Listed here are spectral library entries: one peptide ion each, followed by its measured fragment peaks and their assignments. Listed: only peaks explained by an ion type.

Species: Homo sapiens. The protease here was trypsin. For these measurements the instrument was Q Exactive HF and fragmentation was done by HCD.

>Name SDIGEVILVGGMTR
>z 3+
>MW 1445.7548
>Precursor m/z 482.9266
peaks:
{143.118, 92} [int(IG-CO)]
{171.113, 49} [int(IG)]
{175.119, 160} [y1]
{185.165, 122} [int(VI-CO)]
{187.071, 86} [int(GE)]
{199.180, 113} [int(IL-CO)]
{203.066, 75} [b2]
{213.160, 50} [int(VI)]
{227.176, 67} [int(IL)]
{229.118, 48} [int(DI)]
{259.140, 74} [y2-NH3]
{286.140, 146} [int(DIG)]
{300.155, 88} [int(IGE)]
{316.150, 44} [b3]
{373.173, 51} [b4]
{399.224, 112} [int(IGEV)]
{464.229, 154} [y4]
{502.212, 95} [b5]
{521.250, 999} [y5]
{573.286, 55} [a6]
{583.272, 88} [b6-H2O]
{601.282, 198} [b6]
{620.318, 454} [y6]
{714.365, 99} [b7]
{733.403, 225} [y7]
{846.488, 50} [y8]
Match confidence: secure, 99%